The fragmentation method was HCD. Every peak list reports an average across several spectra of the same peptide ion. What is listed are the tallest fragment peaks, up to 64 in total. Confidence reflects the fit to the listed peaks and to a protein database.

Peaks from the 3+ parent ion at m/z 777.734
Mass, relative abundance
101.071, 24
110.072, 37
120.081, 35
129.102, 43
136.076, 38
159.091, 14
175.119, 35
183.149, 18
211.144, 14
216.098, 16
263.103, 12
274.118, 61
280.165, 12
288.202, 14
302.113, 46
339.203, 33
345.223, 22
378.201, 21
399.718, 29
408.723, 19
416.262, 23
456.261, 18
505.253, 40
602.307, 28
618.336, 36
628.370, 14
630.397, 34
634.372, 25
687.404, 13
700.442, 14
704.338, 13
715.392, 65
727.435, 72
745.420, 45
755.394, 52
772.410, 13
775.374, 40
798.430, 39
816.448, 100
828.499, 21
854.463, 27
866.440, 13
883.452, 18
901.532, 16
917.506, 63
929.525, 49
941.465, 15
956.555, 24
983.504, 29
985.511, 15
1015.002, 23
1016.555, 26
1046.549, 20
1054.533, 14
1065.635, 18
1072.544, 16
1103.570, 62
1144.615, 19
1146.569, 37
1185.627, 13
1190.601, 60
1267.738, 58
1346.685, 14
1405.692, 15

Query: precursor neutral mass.
Evaluating 3 × (m/z − 1.00728) gives 2330.180 Da.

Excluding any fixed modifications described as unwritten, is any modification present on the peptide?
Nope.

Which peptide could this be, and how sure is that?
KANQFDAPISIYEVHLGSWR [99%]

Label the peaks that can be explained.
101.071,immonium Q
110.072,immonium H
120.081,immonium F
136.076,immonium Y
159.091,immonium W
175.119,y1
378.201,y6^2+
505.253,y4
618.336,y5
704.338,b6
755.394,y6
775.374,b7
854.463,y7
983.504,y8
985.511,b9
1054.533,b10-18
1072.544,b10
1146.569,y9
1185.627,b11
1346.685,y11